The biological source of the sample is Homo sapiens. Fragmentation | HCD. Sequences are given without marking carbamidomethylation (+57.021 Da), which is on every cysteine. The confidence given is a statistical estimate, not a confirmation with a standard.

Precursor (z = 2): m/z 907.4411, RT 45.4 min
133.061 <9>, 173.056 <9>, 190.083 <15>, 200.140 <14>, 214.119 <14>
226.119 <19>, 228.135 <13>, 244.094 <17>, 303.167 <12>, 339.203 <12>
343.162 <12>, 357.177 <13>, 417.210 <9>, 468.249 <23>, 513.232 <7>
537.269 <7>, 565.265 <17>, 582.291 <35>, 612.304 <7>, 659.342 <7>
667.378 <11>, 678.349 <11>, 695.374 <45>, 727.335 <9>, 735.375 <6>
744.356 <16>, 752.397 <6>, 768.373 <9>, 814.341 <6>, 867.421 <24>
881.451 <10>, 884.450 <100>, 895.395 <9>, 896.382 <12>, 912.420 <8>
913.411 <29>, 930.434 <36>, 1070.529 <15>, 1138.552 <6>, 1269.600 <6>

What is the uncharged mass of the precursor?
1812.868 Da, obtained as 2 × (m/z − 1.00728).

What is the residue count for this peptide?
The peptide is 16 residues long.

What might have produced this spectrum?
{"VNESSLNWPQLENIGN": 0.99}

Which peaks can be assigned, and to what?
133.061 -> y1, 190.083 -> y2, 303.167 -> y3, 417.210 -> y4, 659.342 -> y6, 884.450 -> y8, 1070.529 -> y9, 214.119 -> b2, 343.162 -> b3, 744.356 -> b7, 930.434 -> b8, 173.056 -> y2-NH3, 867.421 -> y8-NH3, 612.304 -> b6-H2O, 727.335 -> b7-NH3, 912.420 -> b8-H2O, 913.411 -> b8-NH3, 200.140 -> LN-CO internal, 226.119 -> PQ internal, 228.135 -> LN internal, 244.094 -> NE internal, 339.203 -> PQL internal, 357.177 -> LEN internal, 468.249 -> PQLE internal, 582.291 -> PQLEN internal, 695.374 -> PQLENI internal

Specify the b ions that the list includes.
b2, b3, b7 and b8.

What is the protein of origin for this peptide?
Calponin-3 (CNN3, Q15417), residues 73 to 88.

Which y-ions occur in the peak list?
y1, y2, y3, y4, y6, y8 and y9.

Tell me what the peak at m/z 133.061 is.
The ion observed at m/z 133.061 is y1. It represents the last residue (N), charge 1+.